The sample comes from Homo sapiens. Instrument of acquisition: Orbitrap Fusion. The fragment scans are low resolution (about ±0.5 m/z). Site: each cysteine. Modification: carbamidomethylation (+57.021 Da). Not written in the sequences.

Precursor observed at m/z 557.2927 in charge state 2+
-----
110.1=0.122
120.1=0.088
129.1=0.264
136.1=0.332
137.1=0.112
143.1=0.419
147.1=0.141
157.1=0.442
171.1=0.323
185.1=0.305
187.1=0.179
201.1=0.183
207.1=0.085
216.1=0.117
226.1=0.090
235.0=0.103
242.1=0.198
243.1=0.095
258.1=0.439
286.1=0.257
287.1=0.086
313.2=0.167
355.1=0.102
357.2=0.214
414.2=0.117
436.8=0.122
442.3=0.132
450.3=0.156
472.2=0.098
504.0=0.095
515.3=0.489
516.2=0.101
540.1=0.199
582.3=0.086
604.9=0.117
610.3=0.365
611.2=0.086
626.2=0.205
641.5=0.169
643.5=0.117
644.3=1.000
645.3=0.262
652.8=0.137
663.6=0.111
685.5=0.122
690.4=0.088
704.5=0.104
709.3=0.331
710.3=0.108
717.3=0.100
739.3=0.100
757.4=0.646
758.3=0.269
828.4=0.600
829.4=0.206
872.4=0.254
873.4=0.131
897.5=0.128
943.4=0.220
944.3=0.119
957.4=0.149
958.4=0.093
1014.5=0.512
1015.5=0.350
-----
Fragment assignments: [(185.1, "y1"), (313.2, "y2"), (414.2, "y3"), (515.3, "y4"), (644.3, "y5"), (757.4, "y6"), (828.4, "y7"), (957.4, "y8"), (1014.5, "y9"), (157.1, "b2"), (286.1, "b3"), (357.2, "b4"), (739.3, "y6-H2O"), (129.1, "a2"), (258.1, "a3"), (442.3, "a5"), (516.2, "y4 13C"), (645.3, "y5 13C"), (758.3, "y6 13C"), (829.4, "y7 13C"), (958.4, "y8 13C"), (1015.5, "y9 13C")]
Peptide call: VGEAIETTQR[Label:13C(6)15N(4)]
Confidence: secure
Calculated monoisotopic mass: 1112.5701 Da
Precursor mass error: +0.7 ppm
Explained intensity: 52%
Organism: Homo sapiens